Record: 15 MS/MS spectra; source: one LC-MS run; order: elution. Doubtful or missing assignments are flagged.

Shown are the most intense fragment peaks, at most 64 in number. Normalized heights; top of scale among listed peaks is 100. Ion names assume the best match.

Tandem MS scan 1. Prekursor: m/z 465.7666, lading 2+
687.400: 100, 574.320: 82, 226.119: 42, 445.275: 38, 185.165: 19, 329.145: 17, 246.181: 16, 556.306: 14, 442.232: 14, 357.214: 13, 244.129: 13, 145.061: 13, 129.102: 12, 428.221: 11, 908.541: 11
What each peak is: y2 = 246.181, y4 = 445.275, y5 = 574.320, y6 = 687.400, b2 = 145.061, b3 = 244.129, b4 = 357.214, y1-H2O = 129.102, y5-H2O = 556.306, b3-H2O = 226.119, int EAQ = 329.145, int IEAQ = 442.232
Shortlist:
#1 GSVIEAQVK | confident
Mods: none | Chemical formula: C40H71N11O14 | Intensity explained: 90%

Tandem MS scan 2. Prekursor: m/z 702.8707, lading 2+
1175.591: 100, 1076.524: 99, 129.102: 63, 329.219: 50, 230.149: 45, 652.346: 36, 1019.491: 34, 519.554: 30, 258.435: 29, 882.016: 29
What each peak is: y10 = 1076.524, y11 = 1175.591, y12++ = 652.346, b2 = 230.149, b3 = 329.219
Shortlist:
#1 TKVGTTVEEDVAR | fairly confident
Mods: none | Chemical formula: C58H101N17O23 | Intensity explained: 64%

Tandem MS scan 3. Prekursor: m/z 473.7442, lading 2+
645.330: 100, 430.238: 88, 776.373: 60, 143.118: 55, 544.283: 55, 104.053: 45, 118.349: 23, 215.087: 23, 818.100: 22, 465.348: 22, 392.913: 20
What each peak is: y4 = 430.238, y5 = 544.283, y6 = 645.330, y7 = 776.373, a2 = 143.118, immonium M = 104.053
Shortlist:
#1 GLMTNPTGR | confident
Mods: none | Chemical formula: C38H67N13O13S | Intensity explained: 79%

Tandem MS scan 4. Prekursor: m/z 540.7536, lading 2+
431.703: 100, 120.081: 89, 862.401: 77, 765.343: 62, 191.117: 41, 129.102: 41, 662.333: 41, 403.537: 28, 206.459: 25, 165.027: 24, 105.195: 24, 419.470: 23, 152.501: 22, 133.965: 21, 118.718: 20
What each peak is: y6 = 662.333, y7 = 765.343, y8 = 862.401, y8++ = 431.703, y1-H2O = 129.102, a2 = 191.117, immonium F = 120.081
Shortlist:
#1 FAPCAVSEEK | fairly confident
Mods: none | Chemical formula: C47H73N11O16S | Intensity explained: 71%

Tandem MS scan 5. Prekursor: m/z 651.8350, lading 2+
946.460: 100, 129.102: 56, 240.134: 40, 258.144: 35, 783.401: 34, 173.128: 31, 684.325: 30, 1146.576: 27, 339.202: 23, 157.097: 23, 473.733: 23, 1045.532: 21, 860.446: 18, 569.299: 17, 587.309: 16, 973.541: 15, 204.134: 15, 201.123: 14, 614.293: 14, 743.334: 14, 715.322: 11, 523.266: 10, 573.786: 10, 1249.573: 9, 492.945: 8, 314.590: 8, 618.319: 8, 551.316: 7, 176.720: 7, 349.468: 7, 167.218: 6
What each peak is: y2 = 204.134, y5 = 569.299, y6 = 684.325, y7 = 783.401, y8 = 946.460, y8++ = 473.733, y9 = 1045.532, y9++ = 523.266, y10 = 1146.576, y10++ = 573.786, b2 = 157.097, b3 = 258.144, b3-H2O = 240.134, b4-H2O = 339.202, a2 = 129.102, int VT-CO = 173.128, int VT = 201.123
Shortlist:
#1 GVTVYVDHVEGK | confident
Mods: none | Chemical formula: C58H91N15O19 | Intensity explained: 77%

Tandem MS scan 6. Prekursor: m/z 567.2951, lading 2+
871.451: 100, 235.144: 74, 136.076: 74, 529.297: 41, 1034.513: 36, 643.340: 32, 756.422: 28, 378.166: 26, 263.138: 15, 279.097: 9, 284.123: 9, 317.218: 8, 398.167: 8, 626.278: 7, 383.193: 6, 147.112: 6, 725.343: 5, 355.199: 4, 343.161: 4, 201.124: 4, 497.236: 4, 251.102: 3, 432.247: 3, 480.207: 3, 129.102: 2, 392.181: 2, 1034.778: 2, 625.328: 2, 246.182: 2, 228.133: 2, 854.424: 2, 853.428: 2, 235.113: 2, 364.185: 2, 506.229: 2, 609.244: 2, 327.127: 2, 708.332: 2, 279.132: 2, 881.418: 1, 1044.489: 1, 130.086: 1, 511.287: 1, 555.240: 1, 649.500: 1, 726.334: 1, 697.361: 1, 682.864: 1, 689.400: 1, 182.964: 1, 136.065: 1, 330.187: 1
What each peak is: y1 = 147.112, y2 = 246.182, y3 = 317.218, y4 = 432.247, y5 = 529.297, y6 = 643.340, y7 = 756.422, y8 = 871.451, y9 = 1034.513, b2 = 263.138, b3 = 378.166, y1-H2O = 129.102, y1-NH3 = 130.086, y5-H2O = 511.287, y6-H2O = 625.328, y8-NH3 = 854.424, a2 = 235.144, int IN = 228.133, int YD-CO = 251.102, int YD = 279.097, int PDA = 284.123, int NPD = 327.127, int DIN = 343.161, int PDAV = 383.193, int YDI = 392.181, int NPDA = 398.167, immonium Y = 136.076
Shortlist:
#1 VYDINPDAVK | confident
Mods: none | Chemical formula: C51H80N12O17 | Intensity explained: 90%

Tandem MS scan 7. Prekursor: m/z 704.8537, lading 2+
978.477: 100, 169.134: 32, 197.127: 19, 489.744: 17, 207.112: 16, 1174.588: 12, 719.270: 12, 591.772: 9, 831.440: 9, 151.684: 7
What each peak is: y8 = 978.477, y8++ = 489.744, y10 = 1174.588, a2 = 207.112, int PV-CO = 169.134, int PV = 197.127
Shortlist:
#1 YAPVPDDYEVIK | tentative

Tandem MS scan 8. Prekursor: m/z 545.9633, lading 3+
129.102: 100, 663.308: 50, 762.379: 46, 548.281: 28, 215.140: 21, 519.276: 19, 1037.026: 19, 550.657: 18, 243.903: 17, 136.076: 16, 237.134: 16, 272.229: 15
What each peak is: y4 = 548.281, y5 = 663.308, y6 = 762.379, y8++ = 519.276
Shortlist:
#1 KEIVEFKVDEFPR | fairly confident
Mods: none | Chemical formula: C76H118N18O22 | Intensity explained: 39%

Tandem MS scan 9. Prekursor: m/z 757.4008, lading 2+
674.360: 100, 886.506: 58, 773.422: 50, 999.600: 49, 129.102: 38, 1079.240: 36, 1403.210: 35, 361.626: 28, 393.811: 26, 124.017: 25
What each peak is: y7 = 674.360, y8 = 773.422, y9 = 886.506, y10 = 999.600
Shortlist:
#1 ENPSSILVGATNVGR | fairly confident
Mods: none | Chemical formula: C63H108N20O23 | Intensity explained: 58%

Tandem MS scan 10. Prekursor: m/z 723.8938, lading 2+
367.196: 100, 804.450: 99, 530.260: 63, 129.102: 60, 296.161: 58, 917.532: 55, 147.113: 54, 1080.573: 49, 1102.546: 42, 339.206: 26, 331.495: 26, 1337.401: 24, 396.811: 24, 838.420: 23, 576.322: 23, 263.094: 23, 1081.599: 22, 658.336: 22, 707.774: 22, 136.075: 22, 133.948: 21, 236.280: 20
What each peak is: y1 = 147.113, y7 = 804.450, y8 = 917.532, y10++ = 576.322, b3 = 296.161, b4 = 367.196, b5 = 530.260, b10 = 1102.546, y1-H2O = 129.102, immonium Y = 136.075
Shortlist:
#1 [-17.0265]-QALAYITKDDVVK | confident
Mods: cyclisation to pyroglutamate on the N-terminus | Chemical formula: C66H107N15O21 | Intensity explained: 66%

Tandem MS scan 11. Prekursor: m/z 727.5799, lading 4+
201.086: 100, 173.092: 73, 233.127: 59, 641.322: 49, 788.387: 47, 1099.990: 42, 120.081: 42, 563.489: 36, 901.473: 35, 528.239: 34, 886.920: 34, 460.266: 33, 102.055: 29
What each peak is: y4 = 528.239, y5 = 641.322, y6 = 788.387, y7 = 901.473, y18++ = 1099.990, b2 = 201.086, a2 = 173.092, immonium E = 102.055, immonium F = 120.081
Shortlist:
#1 AETPYFYSTMDKENEAEIFLDEHK | fairly confident
Mods: none | Chemical formula: C130H187N29O45S | Intensity explained: 74%

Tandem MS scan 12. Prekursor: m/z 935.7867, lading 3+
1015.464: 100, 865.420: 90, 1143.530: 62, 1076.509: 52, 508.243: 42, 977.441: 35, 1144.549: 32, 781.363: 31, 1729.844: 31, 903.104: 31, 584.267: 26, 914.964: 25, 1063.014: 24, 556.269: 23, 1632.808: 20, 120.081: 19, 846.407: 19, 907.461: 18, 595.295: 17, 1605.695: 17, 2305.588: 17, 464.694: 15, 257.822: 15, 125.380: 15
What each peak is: y5 = 595.295, y6 = 781.363, y8 = 1015.464, y8++ = 508.243, y10 = 1143.530, y15 = 1632.808, y16 = 1729.844, y16++ = 865.420, y17++ = 914.964, b6 = 584.267, b8 = 846.407, b9 = 977.441, b10 = 1076.509, a6 = 556.269, immonium F = 120.081
Shortlist:
#1 VPDTNGVYMVPAFTGLGAPHWDAYAR | fairly confident
Mods: none | Chemical formula: C129H185N33O36S | Intensity explained: 76%

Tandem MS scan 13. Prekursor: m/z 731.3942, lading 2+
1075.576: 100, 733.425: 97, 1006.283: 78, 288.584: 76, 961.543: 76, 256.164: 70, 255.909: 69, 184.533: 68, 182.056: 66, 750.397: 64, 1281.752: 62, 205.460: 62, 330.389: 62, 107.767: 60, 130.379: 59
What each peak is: y7 = 733.425, y9 = 961.543, y10 = 1075.576, b3 = 256.164
Shortlist:
#1 LAAMNEVLTMLGAK | fairly confident
Mods: none | Chemical formula: C63H112N16O19S2 | Intensity explained: 32%

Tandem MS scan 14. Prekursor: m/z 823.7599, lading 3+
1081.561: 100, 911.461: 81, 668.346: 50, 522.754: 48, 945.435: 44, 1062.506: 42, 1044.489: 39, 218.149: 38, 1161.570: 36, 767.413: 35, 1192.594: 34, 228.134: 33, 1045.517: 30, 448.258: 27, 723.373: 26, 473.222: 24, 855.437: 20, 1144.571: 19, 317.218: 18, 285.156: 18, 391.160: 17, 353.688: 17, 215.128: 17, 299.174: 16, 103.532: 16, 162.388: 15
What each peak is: y2 = 218.149, y3 = 317.218, y4 = 448.258, y6 = 668.346, y7 = 767.413, y9 = 911.461, y11 = 1081.561, b4 = 391.160, b11 = 1062.506, b12 = 1161.570, y12-NH3 = 1192.594, b10-H2O = 945.435, b11-H2O = 1044.489, int VQ = 228.134, int VQG = 285.156
Shortlist:
#1 FGADTAEGLTVVVQGLGSVGYMVAK | fairly confident
Mods: none | Chemical formula: C110H177N27O35S | Intensity explained: 71%

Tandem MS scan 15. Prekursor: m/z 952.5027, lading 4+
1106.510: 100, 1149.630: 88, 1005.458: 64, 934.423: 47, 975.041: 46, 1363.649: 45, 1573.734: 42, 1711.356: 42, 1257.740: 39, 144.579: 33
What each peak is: y8 = 934.423, y9 = 1005.458, y10 = 1106.510, y13 = 1363.649, b12 = 1149.630, y15-H2O = 1573.734
Shortlist:
#1 GVLDGGAQRVPVPTGSLTQLVAVVEGTVTADQVNEAMK | tentative

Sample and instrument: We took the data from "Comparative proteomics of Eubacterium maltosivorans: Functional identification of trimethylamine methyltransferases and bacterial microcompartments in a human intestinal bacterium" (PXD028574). Organism: Eubacterium maltosivorans. Conditions of this sample: material: cells; medium: basal medium with 2.5 g/L peptone and 2.5 g/L yeast extract; treatment: carnitine; dose: 20 mM; time: late exponential phase. Proteins were digested with trypsin. For these measurements the instrument was Orbitrap Exploris 480 and fragmentation was done by HCD.